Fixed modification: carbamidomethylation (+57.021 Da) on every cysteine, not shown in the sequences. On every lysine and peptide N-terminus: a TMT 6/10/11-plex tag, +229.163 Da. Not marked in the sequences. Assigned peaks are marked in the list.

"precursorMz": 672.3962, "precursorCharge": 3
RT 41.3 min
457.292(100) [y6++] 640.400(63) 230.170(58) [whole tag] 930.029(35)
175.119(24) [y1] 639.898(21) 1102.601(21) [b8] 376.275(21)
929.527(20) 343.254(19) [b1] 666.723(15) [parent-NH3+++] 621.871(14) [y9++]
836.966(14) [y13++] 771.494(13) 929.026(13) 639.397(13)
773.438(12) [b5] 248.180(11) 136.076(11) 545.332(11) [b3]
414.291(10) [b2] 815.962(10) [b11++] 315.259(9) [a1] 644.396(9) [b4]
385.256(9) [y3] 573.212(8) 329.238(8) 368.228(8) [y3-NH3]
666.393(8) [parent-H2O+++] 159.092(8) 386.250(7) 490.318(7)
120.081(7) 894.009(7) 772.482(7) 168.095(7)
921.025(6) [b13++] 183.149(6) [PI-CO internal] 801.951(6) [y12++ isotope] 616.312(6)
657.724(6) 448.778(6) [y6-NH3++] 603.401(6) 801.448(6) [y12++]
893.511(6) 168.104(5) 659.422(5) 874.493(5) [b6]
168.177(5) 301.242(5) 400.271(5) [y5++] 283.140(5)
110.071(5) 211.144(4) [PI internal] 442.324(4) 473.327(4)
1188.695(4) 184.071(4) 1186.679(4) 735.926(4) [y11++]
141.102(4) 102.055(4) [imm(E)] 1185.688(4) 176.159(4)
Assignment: LAMVETLDNGKPIR
Certainty: high, 99%
Other contenders: nothing close
Formula: C83[13C]8H157N21[15N]2O25S
Error: +0.8 ppm
Share of listed intensity explained: 52%
Cleavages seen: 10 of 13
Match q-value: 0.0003
Neutral mass: 2014.167 Da
Order not fixed by the main ion series: L7-D8, G10-K11, P12-I13

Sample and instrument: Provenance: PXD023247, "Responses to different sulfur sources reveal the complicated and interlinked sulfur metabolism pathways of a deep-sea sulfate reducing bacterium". Sample origin: Oceanidesulfovibrio marinus. Conditions of this sample: run type: fraction series; strain: CS1; material: cells. Digestion of the proteins employed trypsin. The mass spectrometer used was Q Exactive Plus, with HCD as the fragmentation method.